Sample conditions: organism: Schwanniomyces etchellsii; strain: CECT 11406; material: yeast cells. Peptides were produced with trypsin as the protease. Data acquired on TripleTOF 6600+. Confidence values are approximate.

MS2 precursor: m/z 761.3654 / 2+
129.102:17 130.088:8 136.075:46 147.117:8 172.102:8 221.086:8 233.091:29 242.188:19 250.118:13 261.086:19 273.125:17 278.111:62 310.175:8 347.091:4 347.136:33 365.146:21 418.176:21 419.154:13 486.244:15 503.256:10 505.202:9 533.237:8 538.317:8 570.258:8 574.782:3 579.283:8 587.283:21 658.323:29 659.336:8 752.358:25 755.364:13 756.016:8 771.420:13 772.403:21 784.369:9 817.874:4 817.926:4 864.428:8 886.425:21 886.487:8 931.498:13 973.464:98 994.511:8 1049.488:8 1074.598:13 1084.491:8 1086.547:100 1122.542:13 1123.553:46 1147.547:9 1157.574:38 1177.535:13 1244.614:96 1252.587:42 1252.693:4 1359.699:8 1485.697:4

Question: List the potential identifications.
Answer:
1) YNSALSDLANYYK (confidence 99%)

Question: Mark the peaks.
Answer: 310.18 (y2), 587.28 (y4), 658.32 (y5), 886.43 (y7), 973.46 (y8), 1086.55 (y9), 1157.57 (y10), 1244.61 (y11), 278.11 (b2), 365.15 (b3), 1049.49 (b10), 129.10 (y1-H2O), 130.09 (y1-NH3), 570.26 (y4-NH3), 261.09 (b2-NH3), 347.14 (b3-H2O), 418.18 (b4-H2O), 419.15 (b4-NH3), 250.12 (a2), 752.36 (precursor-H2O²⁺), 136.08 (Imm-Y)